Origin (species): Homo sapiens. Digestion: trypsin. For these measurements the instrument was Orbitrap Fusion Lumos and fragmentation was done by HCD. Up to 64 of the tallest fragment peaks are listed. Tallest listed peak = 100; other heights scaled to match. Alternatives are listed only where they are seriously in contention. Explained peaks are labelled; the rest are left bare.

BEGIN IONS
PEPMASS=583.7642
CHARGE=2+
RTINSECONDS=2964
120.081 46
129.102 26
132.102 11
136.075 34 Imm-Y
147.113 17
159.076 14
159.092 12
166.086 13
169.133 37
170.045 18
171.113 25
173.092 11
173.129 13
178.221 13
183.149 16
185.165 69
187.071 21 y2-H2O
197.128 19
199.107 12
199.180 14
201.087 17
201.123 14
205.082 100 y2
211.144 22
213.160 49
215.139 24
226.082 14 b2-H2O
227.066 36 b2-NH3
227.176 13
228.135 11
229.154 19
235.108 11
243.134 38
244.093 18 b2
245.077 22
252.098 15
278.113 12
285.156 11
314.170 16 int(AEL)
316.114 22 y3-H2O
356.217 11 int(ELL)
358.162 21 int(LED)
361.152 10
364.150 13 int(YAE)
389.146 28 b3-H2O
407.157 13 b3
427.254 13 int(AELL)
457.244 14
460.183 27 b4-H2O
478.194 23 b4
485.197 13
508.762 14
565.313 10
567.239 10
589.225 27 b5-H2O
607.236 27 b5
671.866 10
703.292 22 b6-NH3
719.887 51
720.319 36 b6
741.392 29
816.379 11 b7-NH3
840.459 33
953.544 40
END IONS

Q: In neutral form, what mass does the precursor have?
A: First m/z − 1.00728, then × 2: 1165.514 Da.

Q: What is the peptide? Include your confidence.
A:
  ENYAELLEDA [99%]

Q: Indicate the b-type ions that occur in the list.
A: b2, b3, b4, b5 and b6.

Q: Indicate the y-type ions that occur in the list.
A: y2.

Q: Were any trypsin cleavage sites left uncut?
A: No missed cleavages.

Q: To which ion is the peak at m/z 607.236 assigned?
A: m/z 607.236 is labelled b5, which refers to the first 5 residues (ENYAE), charge 1+.